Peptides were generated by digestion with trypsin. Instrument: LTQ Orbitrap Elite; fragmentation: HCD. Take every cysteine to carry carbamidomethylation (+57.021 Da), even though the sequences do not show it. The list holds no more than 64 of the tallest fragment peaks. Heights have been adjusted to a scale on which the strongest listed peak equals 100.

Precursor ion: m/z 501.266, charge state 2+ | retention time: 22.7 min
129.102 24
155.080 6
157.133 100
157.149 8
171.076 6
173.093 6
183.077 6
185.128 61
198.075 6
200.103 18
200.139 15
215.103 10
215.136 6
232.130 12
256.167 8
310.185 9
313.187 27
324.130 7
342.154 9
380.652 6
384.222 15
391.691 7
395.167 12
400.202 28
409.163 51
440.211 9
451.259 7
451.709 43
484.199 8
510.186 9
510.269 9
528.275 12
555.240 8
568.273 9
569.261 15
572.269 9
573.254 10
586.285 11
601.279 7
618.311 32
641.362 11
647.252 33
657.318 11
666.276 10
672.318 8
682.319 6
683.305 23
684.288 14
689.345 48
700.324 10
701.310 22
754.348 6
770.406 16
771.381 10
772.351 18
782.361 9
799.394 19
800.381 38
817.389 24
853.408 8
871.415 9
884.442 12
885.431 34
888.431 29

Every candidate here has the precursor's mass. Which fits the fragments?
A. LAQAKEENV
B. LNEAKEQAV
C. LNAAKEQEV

Answer: A
Compare the matched b and y ions: 11 for A, 2 for B and 2 for C.

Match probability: 99%
Peaks accounted for: 157.133 a2 | 185.128 b2 | 200.103 AQ internal | 200.139 AK internal | 215.103 y2-17 | 232.130 y2 | 313.187 b3 | 384.222 b4 | 400.202 y7-18^2 | 601.279 y5-17 | 618.311 y5 | 641.362 b6 | 672.318 y6-17 | 689.345 y6 | 770.406 b7 | 799.394 y7-18 | 800.381 y7-17 | 817.389 y7 | 871.415 y8-17 | 884.442 b8 | 888.431 y8